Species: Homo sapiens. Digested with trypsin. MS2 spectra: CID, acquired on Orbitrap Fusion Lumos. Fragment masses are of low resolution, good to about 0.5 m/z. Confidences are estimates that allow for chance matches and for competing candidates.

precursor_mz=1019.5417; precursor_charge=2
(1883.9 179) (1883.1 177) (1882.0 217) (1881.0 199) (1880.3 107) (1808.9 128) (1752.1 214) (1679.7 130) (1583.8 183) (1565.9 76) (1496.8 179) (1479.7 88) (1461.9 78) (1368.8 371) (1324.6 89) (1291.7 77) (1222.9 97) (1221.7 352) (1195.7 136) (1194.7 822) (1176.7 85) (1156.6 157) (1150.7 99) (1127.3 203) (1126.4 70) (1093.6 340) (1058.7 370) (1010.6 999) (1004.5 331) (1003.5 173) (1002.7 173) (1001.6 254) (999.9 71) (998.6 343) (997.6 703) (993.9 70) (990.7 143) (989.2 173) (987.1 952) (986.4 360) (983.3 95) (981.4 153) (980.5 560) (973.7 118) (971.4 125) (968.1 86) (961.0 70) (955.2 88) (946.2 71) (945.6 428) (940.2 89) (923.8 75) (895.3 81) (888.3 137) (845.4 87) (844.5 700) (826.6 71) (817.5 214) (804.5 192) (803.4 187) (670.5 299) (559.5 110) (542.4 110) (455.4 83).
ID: [TMT6plex]-GPASQFYITPSTSLSPR (confident)
Modified residues: a TMT 6/10/11-plex tag on the N-terminus | Monoisotopic mass: 2037.0734 Da | Mass error: -2.2 ppm | Matched intensity: 50% | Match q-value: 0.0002 | Measured neutral mass: 2037.069 Da
Peak labels: 455.4 is b3, 542.4 is b4, 559.5 is y5, 670.5 is b5, 817.5 is b6, 826.6 is y8-H2O, 844.5 is y8, 845.4 is y8 13C, 945.6 is y9, 980.5 is b7, 981.4 is b7 13C, 1010.6 is parent-H2O^2, 1058.7 is y10, 1093.6 is b8, 1176.7 is b9-H2O, 1194.7 is b9, 1195.7 is b9 13C, 1221.7 is y11, 1291.7 is b10, 1368.8 is y12, 1461.9 is b12-H2O, 1496.8 is y13, 1565.9 is y14-H2O, 1583.8 is y14, 1752.1 is y16